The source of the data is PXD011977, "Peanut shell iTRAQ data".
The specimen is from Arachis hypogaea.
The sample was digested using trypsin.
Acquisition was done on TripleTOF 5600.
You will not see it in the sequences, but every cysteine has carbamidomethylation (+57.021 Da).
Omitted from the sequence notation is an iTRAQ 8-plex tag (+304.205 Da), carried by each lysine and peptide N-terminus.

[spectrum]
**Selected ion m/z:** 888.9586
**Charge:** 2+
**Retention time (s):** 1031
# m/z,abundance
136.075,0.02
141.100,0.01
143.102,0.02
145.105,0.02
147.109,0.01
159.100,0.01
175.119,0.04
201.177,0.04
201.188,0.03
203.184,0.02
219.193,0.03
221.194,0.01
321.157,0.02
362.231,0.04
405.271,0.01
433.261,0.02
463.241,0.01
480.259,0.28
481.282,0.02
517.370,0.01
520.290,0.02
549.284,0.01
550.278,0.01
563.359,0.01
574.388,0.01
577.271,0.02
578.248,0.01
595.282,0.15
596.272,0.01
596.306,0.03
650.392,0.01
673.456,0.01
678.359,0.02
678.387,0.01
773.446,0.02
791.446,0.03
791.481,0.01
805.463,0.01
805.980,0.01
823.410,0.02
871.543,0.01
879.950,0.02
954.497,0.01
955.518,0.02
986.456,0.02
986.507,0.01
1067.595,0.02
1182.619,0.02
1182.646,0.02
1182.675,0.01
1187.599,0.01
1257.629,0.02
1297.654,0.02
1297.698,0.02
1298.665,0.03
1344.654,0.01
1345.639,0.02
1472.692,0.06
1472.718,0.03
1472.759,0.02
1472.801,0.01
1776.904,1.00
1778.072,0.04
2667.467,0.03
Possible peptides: {"GASASIYLDN[+0.9840]AAYR": "50%", "GASASIYIDN[+0.9840]AAYR": "50%"}
These differ only by I and L, which have the same mass.
Neutral mass: 1775.903 Da
Fragment matches, assuming the first: 136.075 -> imm(Y) | 175.119 -> y1 | 321.157 -> y2-NH3 | 362.231 -> b1 | 405.271 -> a2 | 480.259 -> y4 | 550.278 -> y9 2+ | 578.248 -> y5-NH3 | 595.282 -> y5 | 678.359 -> b5 | 773.446 -> b6-H2O | 791.446 -> b6 | 823.410 -> y7 | 879.950 -> p-H2O 2+ | 986.456 -> y8 | 1067.595 -> b8 | 1182.619 -> b9 | 1257.629 -> y11 | 1297.654 -> b10 | 1344.654 -> y12 | 1776.904 -> p